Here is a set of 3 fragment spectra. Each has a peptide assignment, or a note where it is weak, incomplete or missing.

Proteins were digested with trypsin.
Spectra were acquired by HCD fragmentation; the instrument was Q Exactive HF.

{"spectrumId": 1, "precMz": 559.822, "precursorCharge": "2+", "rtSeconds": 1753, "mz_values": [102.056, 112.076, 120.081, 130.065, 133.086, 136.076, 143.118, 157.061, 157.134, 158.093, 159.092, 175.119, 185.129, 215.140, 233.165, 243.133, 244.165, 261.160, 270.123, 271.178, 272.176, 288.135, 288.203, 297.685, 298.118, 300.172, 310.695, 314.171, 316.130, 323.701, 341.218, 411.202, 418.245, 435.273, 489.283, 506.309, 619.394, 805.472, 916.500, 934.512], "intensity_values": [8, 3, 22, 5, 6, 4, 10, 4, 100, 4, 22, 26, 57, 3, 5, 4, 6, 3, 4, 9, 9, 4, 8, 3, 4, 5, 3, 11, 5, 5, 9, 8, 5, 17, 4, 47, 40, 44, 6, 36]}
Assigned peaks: y1 +R (175.119) | y2 +I (288.203) | y3 +F (435.273) | y4 +A (506.309) | y5 +L (619.394) | y6 +W (805.472) | y7 +E (934.512) | b2 +AL (185.129) | b3 +E (314.171) | y1-NH3 (158.093) | y2-NH3 (271.178) | y3-NH3 (418.245) | y4-NH3 (489.283) | y7-H2O (916.500) | a2 (157.134) | int LE-CO (215.140) | int FI-CO (233.165) | int LE (243.133) | int FI (261.160) | int WL-CO (272.176) | int EW-CO (288.135) | int EW-H2O (298.118) | int WL (300.172) | int EW (316.130) | imm. E (102.056) | imm. F (120.081) | imm. W (159.092)
Candidates, best first:
#1 ALEWLAFIR: 75%

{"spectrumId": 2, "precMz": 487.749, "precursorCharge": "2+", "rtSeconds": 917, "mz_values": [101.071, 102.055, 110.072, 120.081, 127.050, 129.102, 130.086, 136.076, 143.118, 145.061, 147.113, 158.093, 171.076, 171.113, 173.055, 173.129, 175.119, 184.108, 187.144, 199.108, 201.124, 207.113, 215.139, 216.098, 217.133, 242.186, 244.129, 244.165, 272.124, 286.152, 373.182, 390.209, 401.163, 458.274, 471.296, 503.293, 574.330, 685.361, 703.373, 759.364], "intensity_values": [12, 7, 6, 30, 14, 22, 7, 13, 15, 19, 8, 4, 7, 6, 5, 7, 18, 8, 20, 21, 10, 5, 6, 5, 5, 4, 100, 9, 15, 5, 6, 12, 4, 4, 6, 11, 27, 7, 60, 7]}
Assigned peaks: y1 +R (175.119) | y3 +SQ (390.209) | y4 +L (503.293) | y5 +A (574.330) | y6 +E (703.373) | b1 +(cam)-D (173.055) | b2 +V (272.124) | b3 +E (401.163) | y1-NH3 (158.093) | y2-NH3 (286.152) | y3-NH3 (373.182) | y6-H2O (685.361) | a1 (145.061) | a2 (244.129) | int LS-CO (173.129) | int LS (201.124) | int SQ (216.098) | imm. Q (101.071) | imm. E (102.055)
Candidates, best first:
#1 (cam)-DVEALSQR: 80%
#2 D(cam)VEALSQR: 5%
Too few site-determining ions to place the modification firmly.

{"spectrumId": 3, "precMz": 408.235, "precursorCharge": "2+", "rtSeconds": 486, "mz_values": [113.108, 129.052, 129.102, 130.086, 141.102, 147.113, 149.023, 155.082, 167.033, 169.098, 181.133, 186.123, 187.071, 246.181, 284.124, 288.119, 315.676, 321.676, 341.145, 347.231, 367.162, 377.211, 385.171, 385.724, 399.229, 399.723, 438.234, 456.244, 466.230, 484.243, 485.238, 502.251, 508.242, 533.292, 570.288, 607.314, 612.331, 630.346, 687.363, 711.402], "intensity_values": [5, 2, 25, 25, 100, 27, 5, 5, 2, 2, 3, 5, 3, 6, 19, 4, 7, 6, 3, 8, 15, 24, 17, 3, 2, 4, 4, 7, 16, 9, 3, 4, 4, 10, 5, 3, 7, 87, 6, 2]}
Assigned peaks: y1 +K (147.113) | y2 +V (246.181) | y3 +T (347.231) | y5 +GE (533.292) | y6 +P (630.346) | y6 2+ (315.676) | b1 +(cam)-K (186.123) | b5 (570.288) | y1-H2O (129.102) | y1-NH3 (130.086) | y6-H2O (612.331) | prec-H2O 2+ (399.229) | prec-NH3 2+ (399.723) | int PGE (284.124) | int GET (288.119) | int PGET (385.171) | int PGETV (484.243)
Candidates, best first:
#1 (cam)-KPGETVK: 80%
#2 K(cam)PGETVK: 10%
Too few site-determining ions to place the modification firmly.